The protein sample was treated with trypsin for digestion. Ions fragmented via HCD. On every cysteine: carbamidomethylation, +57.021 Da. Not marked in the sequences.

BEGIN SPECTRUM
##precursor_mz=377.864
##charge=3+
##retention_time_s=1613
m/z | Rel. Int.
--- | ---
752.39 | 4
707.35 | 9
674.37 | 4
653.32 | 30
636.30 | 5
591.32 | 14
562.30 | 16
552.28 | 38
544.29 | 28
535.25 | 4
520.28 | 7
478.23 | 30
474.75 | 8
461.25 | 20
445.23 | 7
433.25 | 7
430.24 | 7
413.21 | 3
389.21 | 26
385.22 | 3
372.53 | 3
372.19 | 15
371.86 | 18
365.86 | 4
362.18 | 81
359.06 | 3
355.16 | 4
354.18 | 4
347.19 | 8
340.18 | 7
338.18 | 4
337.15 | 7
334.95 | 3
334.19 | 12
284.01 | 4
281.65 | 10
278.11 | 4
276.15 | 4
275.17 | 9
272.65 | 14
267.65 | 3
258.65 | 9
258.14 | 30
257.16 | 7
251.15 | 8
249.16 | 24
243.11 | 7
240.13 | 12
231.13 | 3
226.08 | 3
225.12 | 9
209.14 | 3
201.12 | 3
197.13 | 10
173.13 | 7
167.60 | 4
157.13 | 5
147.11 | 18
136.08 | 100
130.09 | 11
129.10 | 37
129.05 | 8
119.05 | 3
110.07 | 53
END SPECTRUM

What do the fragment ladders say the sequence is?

The 3+ precursor ion, m/z 377.864, has neutral mass 1130.570 Da.

y series, read from the C-terminus, beginning at water plus a proton (19.018):
y1 147.11: +128.09 = K
y2 275.17: +128.06 = Q
y3 389.21: +114.04 = N
y4 552.28: +163.07 = Y
y5 653.32: +101.04 = T
y6 752.39: +99.07 = V
Last y -> MH+ (whole peptide): 379.19 = an unread stretch

Sequence with mass gaps: [gap 379.19]VTYNQK.

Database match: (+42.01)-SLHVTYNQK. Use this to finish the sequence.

Gap 379.19 -> (+42.01)-SLH (379.186)
The whole peptide comes to 1130.572 Da, against 1130.570 measured.

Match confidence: very high, 99%
What each peak is:
- 136.08: imm Y
- 362.18: b3-H2O
- 110.07: imm H
- 552.28: y4
- 129.10: y1-H2O
- 258.14: y2-NH3
- 478.23: VTYN internal
- 653.32: y5
- 389.21: y3
- 461.25: b4-H2O
- 147.11: y1
- 371.86: prec-H2O+++
- 562.30: b5-H2O
- 372.19: b6++
- 240.13: b4++
- 130.09: y1-NH3
- 281.65: b5-H2O++
- 275.17: y2
- 225.12: b2-H2O
- 251.15: LH internal
- 257.16: y2-H2O
- 173.13: VT-CO internal
- 243.11: NQ internal
- 445.23: y7++
- 636.30: y5-NH3
- 338.18: HVT internal
- 752.39: y6
- 278.11: YN internal
- 535.25: y4-NH3
- 201.12: VT internal
- 231.13: b4-H2O++